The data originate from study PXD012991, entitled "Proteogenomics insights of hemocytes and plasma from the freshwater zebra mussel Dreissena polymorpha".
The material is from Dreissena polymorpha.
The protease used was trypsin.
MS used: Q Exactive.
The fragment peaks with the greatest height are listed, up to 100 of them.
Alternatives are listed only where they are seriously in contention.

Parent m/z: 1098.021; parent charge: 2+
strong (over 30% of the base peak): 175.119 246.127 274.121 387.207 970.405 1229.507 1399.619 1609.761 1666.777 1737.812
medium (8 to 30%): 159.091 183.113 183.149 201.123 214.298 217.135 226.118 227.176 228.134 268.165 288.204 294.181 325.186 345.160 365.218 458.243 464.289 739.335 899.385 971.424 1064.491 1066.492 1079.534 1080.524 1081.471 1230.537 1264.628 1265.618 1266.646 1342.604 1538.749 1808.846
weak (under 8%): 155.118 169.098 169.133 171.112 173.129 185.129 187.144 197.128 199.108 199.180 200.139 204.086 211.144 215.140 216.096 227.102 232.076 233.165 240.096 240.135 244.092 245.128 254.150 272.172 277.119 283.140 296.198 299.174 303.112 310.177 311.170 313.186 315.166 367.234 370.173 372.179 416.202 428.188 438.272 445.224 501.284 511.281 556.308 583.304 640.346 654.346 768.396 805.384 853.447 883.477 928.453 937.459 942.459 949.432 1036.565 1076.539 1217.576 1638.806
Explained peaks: {"y2": 294.181, "y3": 365.218, "y4": 464.289, "y6": 739.335, "y7": 899.385, "y8": 970.405, "y10": 1229.507, "y11": 1342.604, "y12": 1399.619, "y14": 1609.761, "y14^2": 805.384, "y15": 1666.777, "y16": 1737.812, "y17": 1808.846, "b2": 274.121, "b3": 387.207, "b4": 458.243, "b9": 853.447, "a2": 246.127, "int LG": 171.112, "int PL-CO": 183.149, "int LA": 185.129, "int IL-CO": 199.180, "int PL": 211.144, "int AGP": 226.118, "int IL": 227.176, "int AC(cam)": 232.076, "int GPL": 268.165, "int LAAG": 313.186, "int GPLG": 325.186, "int PLGIMQ": 640.346}
Sequence: C(cam)ILAAGPLGIMQAC(cam)C(cam)DVAFK (90%)
Formula: C94H155N25O27S4
Monoisotopic mass: 2194.0407 Da
Share of listed intensity explained: 55%
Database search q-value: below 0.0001
Source protein: Uncharacterized protein (DPMN_024711, A0A9D4LRV9)
Residues: 729-748
Protein's organism: Dreissena polymorpha
Order not fixed by the main ion series: C1-I2, P7-L8, M11-Q12, C15-D16, F19-K20